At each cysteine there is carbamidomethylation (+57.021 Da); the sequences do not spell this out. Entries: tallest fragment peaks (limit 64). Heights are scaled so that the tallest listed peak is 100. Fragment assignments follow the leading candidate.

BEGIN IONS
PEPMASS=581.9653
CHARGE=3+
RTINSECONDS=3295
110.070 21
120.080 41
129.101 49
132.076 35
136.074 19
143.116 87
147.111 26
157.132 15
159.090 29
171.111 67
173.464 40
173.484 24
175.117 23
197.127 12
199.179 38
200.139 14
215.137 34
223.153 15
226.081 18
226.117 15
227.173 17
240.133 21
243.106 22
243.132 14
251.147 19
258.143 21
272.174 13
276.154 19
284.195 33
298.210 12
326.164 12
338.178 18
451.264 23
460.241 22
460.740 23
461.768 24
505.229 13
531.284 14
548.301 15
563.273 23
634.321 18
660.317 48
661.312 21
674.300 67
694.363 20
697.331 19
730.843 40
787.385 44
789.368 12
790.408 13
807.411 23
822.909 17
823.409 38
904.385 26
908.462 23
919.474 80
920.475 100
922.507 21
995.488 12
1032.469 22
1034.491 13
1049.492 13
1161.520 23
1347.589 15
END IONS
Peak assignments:
* 129.10 = y(1)-H2O
* 143.12 = a(2)
* 147.11 = y(1)
* 159.09 = Imm-W
* 171.11 = b(2)
* 258.14 = y(2)-H2O
* 276.15 = y(2)
* 284.20 = b(3)
* 298.21 = int(ALI)
* 563.27 = y(5)
* 660.32 = y(6)
* 674.30 = y(11)^2+
* 730.84 = y(12)^2+
* 787.39 = y(13)^2+
* 789.37 = y(7)
* 822.91 = y(14)^2+
* 904.39 = y(8)
* 1032.47 = y(9)
* 1161.52 = y(10)
* 1347.59 = y(11)
Suggested sequence: VALIWEKDEPGTEEK [very high]
Mods: none
Chemical formula: C78H122N18O27
Calculated mass: 1742.8727 Da
Error: +0.8 ppm
Share of listed intensity explained: 39%
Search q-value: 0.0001
Protein: Wings apart-like protein homolog (ROHU_036251, A0A498NCJ1)
Position in protein: 89-103
Order not fixed by the main ion series: G11-E13

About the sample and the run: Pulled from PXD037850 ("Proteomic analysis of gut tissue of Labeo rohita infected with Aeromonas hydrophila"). Sample species: Labeo rohita. Experimental condition: material: intestine tissue; treatment: vehicle (PBS injection); time: 48 hours post infection. The digest was prepared with trypsin. Peptides were fragmented with HCD and the spectra were recorded on Orbitrap Fusion.